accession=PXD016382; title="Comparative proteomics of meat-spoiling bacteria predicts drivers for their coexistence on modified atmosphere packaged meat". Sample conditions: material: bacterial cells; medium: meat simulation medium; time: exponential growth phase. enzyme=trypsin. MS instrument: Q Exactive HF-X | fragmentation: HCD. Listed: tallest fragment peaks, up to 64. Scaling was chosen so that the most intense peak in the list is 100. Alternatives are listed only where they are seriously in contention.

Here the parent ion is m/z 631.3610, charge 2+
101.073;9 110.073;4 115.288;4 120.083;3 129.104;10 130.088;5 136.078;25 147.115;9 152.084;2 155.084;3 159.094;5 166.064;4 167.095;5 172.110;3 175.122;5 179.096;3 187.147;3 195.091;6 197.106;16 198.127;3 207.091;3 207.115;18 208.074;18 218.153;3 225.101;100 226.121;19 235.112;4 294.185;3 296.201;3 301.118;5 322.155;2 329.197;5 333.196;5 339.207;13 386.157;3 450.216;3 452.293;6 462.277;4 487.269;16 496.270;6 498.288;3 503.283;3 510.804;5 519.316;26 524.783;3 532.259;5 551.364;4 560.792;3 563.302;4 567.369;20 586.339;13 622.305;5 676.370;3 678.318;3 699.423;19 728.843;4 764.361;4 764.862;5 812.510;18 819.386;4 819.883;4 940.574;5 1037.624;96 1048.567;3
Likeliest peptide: SHPQILVGTPGR
Estimated probability: 0.99
Not ruled out: -
Precursor error: +10.8 ppm | Explained intensity: 64% | Bonds covered: 8 of 11 | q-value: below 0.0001 | Measured neutral mass: 1260.707 Da | Order taken from the database: S1-H2, G8-T9, P10-G11
Peak labels: y1+ (175.122) | y3+ (329.197) | y5+ (487.269) | y6+ (586.339) | y7+ (699.423) | y8+ (812.510) | y9+ (940.574) | y10+ (1037.624) | y10++ (519.316) | b2+ (225.101) | b3+ (322.155) | b4+ (450.216) | b5+ (563.302) | y9-NH3++ (462.277) | y10-NH3++ (510.804) | b2-H2O+ (207.091) | a2+ (197.106) | int PG (155.084) | int PQ-CO (198.127) | int PQ (226.121) | int PQI (339.207) | int PQIL (452.293) | int PQILV (551.364) | imm. Q (101.073) | imm. H (110.073)